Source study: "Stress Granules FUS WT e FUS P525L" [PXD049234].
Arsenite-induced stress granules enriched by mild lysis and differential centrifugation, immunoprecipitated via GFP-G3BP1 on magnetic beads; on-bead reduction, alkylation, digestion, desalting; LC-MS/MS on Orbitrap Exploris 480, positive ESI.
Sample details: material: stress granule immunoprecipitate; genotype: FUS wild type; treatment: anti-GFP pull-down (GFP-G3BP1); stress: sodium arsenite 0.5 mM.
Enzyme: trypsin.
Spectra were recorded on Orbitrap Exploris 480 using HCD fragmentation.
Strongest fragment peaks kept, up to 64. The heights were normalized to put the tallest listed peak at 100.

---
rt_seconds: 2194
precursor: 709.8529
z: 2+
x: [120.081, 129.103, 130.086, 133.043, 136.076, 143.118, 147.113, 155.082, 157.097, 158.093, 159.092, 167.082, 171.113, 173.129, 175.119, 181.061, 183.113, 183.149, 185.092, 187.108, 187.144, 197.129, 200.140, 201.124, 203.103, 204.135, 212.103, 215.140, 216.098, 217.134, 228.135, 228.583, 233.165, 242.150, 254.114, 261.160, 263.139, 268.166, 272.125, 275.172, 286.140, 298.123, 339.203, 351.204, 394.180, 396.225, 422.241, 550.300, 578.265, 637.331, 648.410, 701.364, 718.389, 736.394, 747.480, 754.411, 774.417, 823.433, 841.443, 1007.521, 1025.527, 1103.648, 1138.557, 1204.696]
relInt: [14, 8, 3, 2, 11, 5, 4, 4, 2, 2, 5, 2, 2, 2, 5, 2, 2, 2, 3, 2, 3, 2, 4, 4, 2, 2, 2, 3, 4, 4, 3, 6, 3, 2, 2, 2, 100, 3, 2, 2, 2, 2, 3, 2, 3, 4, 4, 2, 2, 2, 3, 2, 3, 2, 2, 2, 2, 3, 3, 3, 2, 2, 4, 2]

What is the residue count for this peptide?
14 residues.

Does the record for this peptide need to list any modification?
The answer is no.

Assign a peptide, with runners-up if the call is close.
GPLQTASVSPSMPF
Certainty: 99%

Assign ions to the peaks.
immonium F (120.081); b2 (155.082); internal-SP-CO (157.097); internal-SP-H2O (167.082); internal-SP (185.092); internal-SV (187.108); internal-LQ (242.150); internal-SPS-H2O (254.114); y2 (263.139); b3 (268.166); internal-SPS (272.125); internal-PLQ (339.203); y3 (394.180); b4 (396.225); b6-H2O (550.300); y5 (578.265); b7-H2O (637.331); b8-H2O (736.394); b8 (754.411); b9-H2O (823.433); b9 (841.443); b11-H2O (1007.521); b11 (1025.527); b12-H2O (1138.557)

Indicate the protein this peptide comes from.
Zinc finger CCCH domain-containing protein 7A (ZC3H7A, Q8IWR0), residues 308 to 321.